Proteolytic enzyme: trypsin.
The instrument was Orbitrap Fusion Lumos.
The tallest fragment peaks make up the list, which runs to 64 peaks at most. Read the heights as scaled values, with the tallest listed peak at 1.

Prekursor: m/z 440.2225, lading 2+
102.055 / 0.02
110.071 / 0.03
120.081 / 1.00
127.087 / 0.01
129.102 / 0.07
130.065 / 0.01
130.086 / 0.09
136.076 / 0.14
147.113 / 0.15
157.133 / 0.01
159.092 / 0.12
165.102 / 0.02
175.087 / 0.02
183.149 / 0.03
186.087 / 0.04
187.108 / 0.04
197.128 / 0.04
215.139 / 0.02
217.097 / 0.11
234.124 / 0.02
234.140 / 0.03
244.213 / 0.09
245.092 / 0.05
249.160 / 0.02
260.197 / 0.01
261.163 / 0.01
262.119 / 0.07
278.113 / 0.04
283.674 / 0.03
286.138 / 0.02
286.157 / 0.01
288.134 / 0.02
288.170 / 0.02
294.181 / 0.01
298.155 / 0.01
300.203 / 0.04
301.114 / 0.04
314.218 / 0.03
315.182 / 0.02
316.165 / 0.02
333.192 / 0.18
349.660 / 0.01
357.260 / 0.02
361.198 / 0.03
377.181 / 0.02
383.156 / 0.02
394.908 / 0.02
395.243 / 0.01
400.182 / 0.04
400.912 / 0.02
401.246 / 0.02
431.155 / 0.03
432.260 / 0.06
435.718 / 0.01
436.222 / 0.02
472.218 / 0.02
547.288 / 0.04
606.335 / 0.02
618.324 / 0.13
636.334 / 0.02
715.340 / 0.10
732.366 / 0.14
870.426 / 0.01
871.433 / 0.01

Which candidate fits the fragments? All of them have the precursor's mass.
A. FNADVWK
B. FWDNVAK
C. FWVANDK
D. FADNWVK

Answer: A

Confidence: 99%
Assignments: 120.081 is imm. F, 129.102 is y1-H2O+, 130.086 is y1-NH3+, 147.113 is y1+, 159.092 is imm. W, 186.087 is internal-NA, 234.124 is a2+, 245.092 is b2-NH3+, 262.119 is b2+, 286.138 is internal-ADV, 286.157 is internal-VW, 301.114 is internal-NAD, 315.182 is y2-H2O+, 316.165 is y2-NH3+, 333.192 is y2+, 400.182 is internal-NADV, 431.155 is b4-NH3+, 432.260 is y3+, 472.218 is internal-ADVW, 547.288 is y4+, 618.324 is y5+, 715.340 is y6-NH3+, 732.366 is y6+